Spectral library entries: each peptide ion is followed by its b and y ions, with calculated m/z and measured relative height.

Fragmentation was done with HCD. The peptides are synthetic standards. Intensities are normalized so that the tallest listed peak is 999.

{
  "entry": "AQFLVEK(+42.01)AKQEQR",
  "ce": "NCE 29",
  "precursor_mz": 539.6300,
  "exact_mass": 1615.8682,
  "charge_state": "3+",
  "ms2": {"175.119": [20, "y1+"],"200.103": [310, "b2+"],"303.178": [20, "y2+"],"347.171": [60, "b3+"],"432.220": [20, "y3+"],"465.262": [50, "y7++"],"529.783": [130, "y8++"],"560.279": [50, "y4+"],"579.317": [310, "y9++"],"635.859": [290, "y10++"],"688.374": [70, "y5+"],"709.394": [999, "y11++"],"759.411": [70, "y6+"],"929.516": [30, "y7+"],"1058.559": [40, "y8+"],"1157.627": [30, "y9+"]}
}

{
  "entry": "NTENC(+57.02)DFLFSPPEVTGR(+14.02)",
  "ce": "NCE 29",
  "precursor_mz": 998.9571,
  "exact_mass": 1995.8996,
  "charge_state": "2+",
  "ms2": {"189.135": [20, "y1+"],"216.098": [60, "b2+"],"246.156": [40, "y2+"],"345.140": [30, "b3+"],"347.204": [70, "y3+"],"446.272": [50, "y4+"],"459.183": [50, "b4+"],"619.214": [40, "b5+"],"672.367": [60, "y6+"],"734.241": [50, "b6+"],"769.420": [999, "y7+"],"856.452": [679, "y8+"],"881.309": [60, "b7+"],"994.393": [50, "b8+"],"1003.521": [579, "y9+"],"1116.605": [290, "y10+"],"1228.494": [10, "b10+"],"1263.673": [120, "y11+"],"1378.700": [110, "y12+"],"1538.731": [60, "y13+"],"1652.774": [20, "y14+"]}
}

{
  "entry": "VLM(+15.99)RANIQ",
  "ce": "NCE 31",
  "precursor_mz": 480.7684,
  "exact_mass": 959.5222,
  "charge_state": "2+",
  "ms2": {"147.076": [999, "y1+"],"213.160": [170, "b2+"],"260.160": [180, "y2+"],"516.296": [100, "b4+"],"701.376": [899, "b6+"],"748.377": [629, "y6+"],"814.460": [350, "b7+"],"861.461": [340, "y7+"]}
}

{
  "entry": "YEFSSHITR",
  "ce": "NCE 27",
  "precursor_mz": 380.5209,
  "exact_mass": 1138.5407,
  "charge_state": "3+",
  "ms2": {"175.119": [150, "y1+"],"263.658": [539, "y4++"],"276.167": [340, "y2+"],"293.113": [210, "b2+"],"307.174": [430, "y5++"],"350.690": [659, "y6++"],"389.251": [549, "y3+"],"424.225": [999, "y7++"],"488.746": [200, "y8++"],"526.310": [330, "y4+"],"613.342": [450, "y5+"],"700.374": [669, "y6+"],"847.442": [30, "y7+"]}
}

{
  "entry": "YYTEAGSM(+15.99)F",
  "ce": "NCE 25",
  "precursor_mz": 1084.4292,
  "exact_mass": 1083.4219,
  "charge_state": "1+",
  "ms2": {"313.122": [330, "y2+"],"327.134": [140, "b2+"],"400.154": [230, "y3+"],"428.182": [140, "b3+"],"457.175": [310, "y4+"],"528.212": [999, "y5+"],"557.224": [180, "b4+"],"628.261": [300, "b5+"],"657.255": [320, "y6+"],"685.283": [190, "b6+"],"758.303": [470, "y7+"],"772.315": [250, "b7+"],"919.350": [240, "b8+"],"921.366": [50, "y8+"]}
}

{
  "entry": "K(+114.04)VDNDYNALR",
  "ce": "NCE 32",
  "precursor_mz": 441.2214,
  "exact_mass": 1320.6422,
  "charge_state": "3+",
  "ms2": {"175.119": [290, "y1+"],"288.203": [170, "y2+"],"342.214": [140, "b2+"],"359.240": [410, "y3+"],"457.241": [110, "b3+"],"473.283": [999, "y4+"],"571.283": [70, "b4+"],"636.346": [140, "y5+"],"686.310": [370, "b5+"],"751.373": [30, "y6+"],"849.374": [30, "b6+"]}
}

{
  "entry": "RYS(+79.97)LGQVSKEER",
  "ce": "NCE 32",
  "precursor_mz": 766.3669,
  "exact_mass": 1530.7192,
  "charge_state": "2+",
  "ms2": {"175.119": [669, "y1+"],"304.162": [999, "y2+"],"320.172": [370, "b2+"],"433.204": [120, "y3+"],"561.299": [70, "y4+"],"648.331": [240, "y5+"],"657.276": [40, "b5+"],"747.400": [160, "y6+"],"785.334": [90, "b6+"],"875.458": [80, "y7+"],"884.403": [120, "b7+"],"932.480": [480, "y8+"],"1045.564": [629, "y9+"],"1099.530": [50, "b9+"],"1212.562": [90, "y10+"],"1228.572": [60, "b10+"],"1357.615": [80, "b11+"]}
}

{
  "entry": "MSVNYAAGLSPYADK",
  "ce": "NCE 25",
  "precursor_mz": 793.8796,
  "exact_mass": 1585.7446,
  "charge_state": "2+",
  "ms2": {"147.113": [30, "y1+"],"219.080": [120, "b2+"],"262.140": [80, "y2+"],"318.148": [60, "b3+"],"333.177": [80, "y3+"],"432.191": [170, "b4+"],"496.240": [20, "y4+"],"578.288": [20, "y11++"],"593.293": [410, "y5+"],"595.254": [170, "b5+"],"635.309": [20, "y12++"],"666.292": [60, "b6+"],"680.325": [470, "y6+"],"684.843": [50, "y13++"],"728.359": [10, "y14++"],"737.329": [70, "b7+"],"793.409": [180, "y7+"],"850.430": [859, "y8+"],"907.434": [50, "b9+"],"921.468": [859, "y9+"],"992.505": [999, "y10+"],"994.466": [40, "b10+"],"1155.568": [360, "y11+"],"1254.582": [10, "b12+"],"1269.611": [370, "y12+"],"1368.679": [50, "y13+"],"1455.711": [30, "y14+"]}
}

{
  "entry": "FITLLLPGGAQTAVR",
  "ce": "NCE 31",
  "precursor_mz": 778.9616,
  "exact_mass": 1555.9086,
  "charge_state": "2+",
  "ms2": {"175.119": [10, "y1+"],"261.160": [50, "b2+"],"362.207": [60, "b3+"],"428.735": [20, "y9++"],"475.292": [100, "b4+"],"485.277": [30, "y10++"],"588.376": [110, "b5+"],"701.460": [40, "b6+"],"759.411": [40, "y8+"],"856.464": [999, "y9+"],"969.548": [230, "y10+"],"1082.632": [110, "y11+"],"1296.763": [50, "y13+"]}
}

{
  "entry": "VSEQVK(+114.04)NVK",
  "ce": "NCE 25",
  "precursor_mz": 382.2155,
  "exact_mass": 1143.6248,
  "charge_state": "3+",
  "ms2": {"147.113": [420, "y1+"],"187.108": [300, "b2+"],"246.181": [140, "y2+"],"301.685": [50, "y4++"],"316.150": [30, "b3+"],"351.219": [90, "y5++"],"360.224": [539, "y3+"],"415.248": [220, "y6++"],"444.209": [300, "b4+"],"479.769": [100, "y7++"],"499.767": [60, "b8++"],"523.285": [999, "y8++"],"543.277": [40, "b5+"],"602.362": [989, "y4+"],"701.430": [769, "y5+"],"829.489": [659, "y6+"],"899.458": [90, "b7+"]}
}

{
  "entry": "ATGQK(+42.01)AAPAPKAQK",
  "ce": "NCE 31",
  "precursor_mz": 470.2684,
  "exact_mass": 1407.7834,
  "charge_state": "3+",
  "ms2": {"147.113": [80, "y1+"],"173.092": [260, "b2+"],"264.642": [50, "b5++"],"275.171": [30, "y2+"],"286.182": [180, "y5++"],"300.161": [40, "b6++"],"321.700": [20, "y6++"],"335.680": [10, "b7++"],"346.208": [100, "y3+"],"358.172": [30, "b4+"],"370.227": [589, "y7++"],"405.745": [170, "y8++"],"441.264": [190, "y9++"],"474.303": [40, "y4+"],"526.317": [380, "y10++"],"528.278": [160, "b5+"],"571.356": [809, "y5+"],"590.346": [40, "y11++"],"599.315": [150, "b6+"],"618.857": [230, "y12++"],"642.393": [160, "y6+"],"669.380": [40, "y13++"],"670.352": [60, "b7+"],"739.446": [999, "y7+"],"810.483": [310, "y8+"],"881.520": [220, "y9+"],"1051.626": [60, "y10+"]}
}